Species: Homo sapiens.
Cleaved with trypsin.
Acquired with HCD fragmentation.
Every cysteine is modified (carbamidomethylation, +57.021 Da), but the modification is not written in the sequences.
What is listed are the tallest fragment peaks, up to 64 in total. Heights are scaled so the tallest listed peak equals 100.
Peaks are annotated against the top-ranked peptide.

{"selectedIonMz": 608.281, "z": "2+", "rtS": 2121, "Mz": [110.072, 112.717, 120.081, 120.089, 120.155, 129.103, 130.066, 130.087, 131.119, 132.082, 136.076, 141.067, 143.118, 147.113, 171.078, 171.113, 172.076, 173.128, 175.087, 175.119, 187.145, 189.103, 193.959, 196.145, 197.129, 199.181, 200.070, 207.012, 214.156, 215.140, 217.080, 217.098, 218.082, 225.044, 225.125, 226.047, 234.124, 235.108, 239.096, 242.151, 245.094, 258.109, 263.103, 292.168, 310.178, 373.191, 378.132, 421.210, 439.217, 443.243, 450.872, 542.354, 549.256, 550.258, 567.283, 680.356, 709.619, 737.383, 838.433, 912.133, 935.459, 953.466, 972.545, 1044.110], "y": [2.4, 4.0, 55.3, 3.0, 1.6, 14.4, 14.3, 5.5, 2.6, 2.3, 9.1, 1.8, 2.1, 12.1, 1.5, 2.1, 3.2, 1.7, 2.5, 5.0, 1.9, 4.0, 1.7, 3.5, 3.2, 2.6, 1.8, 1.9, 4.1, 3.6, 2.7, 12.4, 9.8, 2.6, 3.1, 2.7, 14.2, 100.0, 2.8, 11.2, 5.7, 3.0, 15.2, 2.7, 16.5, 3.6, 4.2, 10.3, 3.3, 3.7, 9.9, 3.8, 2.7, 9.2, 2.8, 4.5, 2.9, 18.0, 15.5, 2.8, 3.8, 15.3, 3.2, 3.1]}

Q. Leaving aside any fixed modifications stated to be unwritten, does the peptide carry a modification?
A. Yes, deamidation on N1.

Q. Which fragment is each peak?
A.
mz,ion
147.113,y1 +K
310.178,y2 +Y
439.217,y3 +E
567.283,y4 +Q
680.356,y5 +L
737.383,y6 +G
838.433,y7 +T
953.466,y8 +D
263.103,b2 +N[Deamidated]F
378.132,b3 +D
129.103,y1-H2O
130.087,y1-NH3
292.168,y2-H2O
421.210,y3-H2O
550.258,y4-NH3
935.459,y8-H2O
245.094,b2-H2O
235.108,a2
143.118,int. GL-CO
171.113,int. GL
214.156,int. LQ-CO
242.151,int. LQ
258.109,int. QE
120.081,immonium F
136.076,immonium Y

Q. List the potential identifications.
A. N[Deamidated]FDTGLQEYK
Match probability: 99%